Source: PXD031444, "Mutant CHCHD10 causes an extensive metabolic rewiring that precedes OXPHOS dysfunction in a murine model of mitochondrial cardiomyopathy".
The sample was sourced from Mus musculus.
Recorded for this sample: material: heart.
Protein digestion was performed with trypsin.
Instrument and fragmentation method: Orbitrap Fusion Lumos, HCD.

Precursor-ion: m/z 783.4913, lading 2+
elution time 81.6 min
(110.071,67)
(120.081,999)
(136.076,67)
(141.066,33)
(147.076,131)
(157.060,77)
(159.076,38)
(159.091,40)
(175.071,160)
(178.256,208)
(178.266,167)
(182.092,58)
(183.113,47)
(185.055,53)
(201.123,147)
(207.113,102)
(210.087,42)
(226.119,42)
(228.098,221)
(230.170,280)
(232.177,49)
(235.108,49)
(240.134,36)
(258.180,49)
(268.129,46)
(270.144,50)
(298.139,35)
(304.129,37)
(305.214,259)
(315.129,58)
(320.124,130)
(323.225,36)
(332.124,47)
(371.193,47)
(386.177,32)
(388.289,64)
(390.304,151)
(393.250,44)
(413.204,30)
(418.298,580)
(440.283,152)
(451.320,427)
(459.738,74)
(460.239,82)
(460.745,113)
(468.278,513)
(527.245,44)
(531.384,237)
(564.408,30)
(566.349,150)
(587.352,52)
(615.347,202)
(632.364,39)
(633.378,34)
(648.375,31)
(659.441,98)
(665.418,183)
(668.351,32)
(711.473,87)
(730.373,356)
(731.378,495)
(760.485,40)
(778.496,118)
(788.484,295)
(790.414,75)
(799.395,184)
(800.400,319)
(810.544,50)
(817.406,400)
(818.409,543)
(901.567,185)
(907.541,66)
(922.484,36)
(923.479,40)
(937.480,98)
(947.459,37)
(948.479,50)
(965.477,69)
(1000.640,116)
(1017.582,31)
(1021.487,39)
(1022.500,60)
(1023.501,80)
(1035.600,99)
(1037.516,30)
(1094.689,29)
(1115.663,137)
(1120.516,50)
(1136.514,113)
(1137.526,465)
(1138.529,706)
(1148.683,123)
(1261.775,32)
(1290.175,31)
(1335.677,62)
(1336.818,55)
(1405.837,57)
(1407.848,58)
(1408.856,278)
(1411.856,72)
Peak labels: whole tag 305.214, int. IQE 371.193, a1 390.304, b1 418.298, y1 451.320, b2 531.384, y2 566.349, b3 659.441, y3 665.418, y4-H2O 760.485, y4 778.496, b4 788.484, b5 901.567, y5 907.541, b6 1000.640, y6-H2O 1017.582, y6 1035.600, b7 1115.663, y7 1148.683
Plausible peptides: {"(tmtpro)-LIQEIVDK(tmtpro)": "99%"}
PTMs: a TMTpro tag on the N-terminus and a TMTpro tag on K8; Theoretical neutral mass: 1564.9685 Da; Matched intensity: 25%; Bonds covered: 7 of 7; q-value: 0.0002; Protein match: Fragile X messenger ribonucleoprotein 1 (Fmr1, P35922); Protein positions: 303-310; Stretches of unproven order: none